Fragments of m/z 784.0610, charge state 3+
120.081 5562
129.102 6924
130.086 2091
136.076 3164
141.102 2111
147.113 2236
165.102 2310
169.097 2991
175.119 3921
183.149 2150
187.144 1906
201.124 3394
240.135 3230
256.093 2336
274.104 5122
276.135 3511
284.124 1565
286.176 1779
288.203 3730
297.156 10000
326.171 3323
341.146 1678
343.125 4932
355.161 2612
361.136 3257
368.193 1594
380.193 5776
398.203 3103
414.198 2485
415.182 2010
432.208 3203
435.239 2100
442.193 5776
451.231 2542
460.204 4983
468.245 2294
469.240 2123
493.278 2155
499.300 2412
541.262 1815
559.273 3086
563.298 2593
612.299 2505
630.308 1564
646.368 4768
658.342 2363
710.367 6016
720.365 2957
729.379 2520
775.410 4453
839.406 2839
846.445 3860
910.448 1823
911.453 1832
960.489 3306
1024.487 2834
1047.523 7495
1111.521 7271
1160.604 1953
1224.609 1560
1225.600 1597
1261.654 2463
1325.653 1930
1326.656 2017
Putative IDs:
1. TGDSVVVAPAQTLSNAEFQM[Oxidation]LR (confidence 0.99)
Modifications: oxidation on M20
Calculated monoisotopic mass: 2349.1635 Da
Precursor error: -1.0 ppm
Matched intensity: 66%
Backbone bonds with an ion: 17 of 21
Source protein: Carbamoyl-phosphate synthase [ammonia], mitochondrial (CPS1, P31327)
Protein positions: 660-681
Neutral mass: 2349.161 Da
Identified fragments:
120.081  imm F
175.119  y1
240.135  internal APA
256.093  b3-H2O
274.104  b3
286.176  internal SVV
288.203  y2
297.156  internal PAQ
343.125  b4-H2O
361.136  b4
368.193  internal APAQ
398.203  internal PAQT
432.208  a5
435.239  y3
442.193  b5-H2O
460.204  b5
499.300  y4-CH4SO
541.262  b6-H2O
559.273  b6
563.298  y4
646.368  y5-CH4SO
658.342  b7
710.367  y5
729.379  b8
775.410  y6-CH4SO
839.406  y6
846.445  y7-CH4SO
910.448  y7
911.453  y7 M+1
960.489  y8-CH4SO
1024.487  y8
1047.523  y9-CH4SO
1111.521  y9
1160.604  y10-CH4SO
1224.609  y10
1261.654  y11-CH4SO
1325.653  y11
1326.656  y11 M+1

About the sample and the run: Species sampled: Homo sapiens. Ion dissociation was performed by HCD.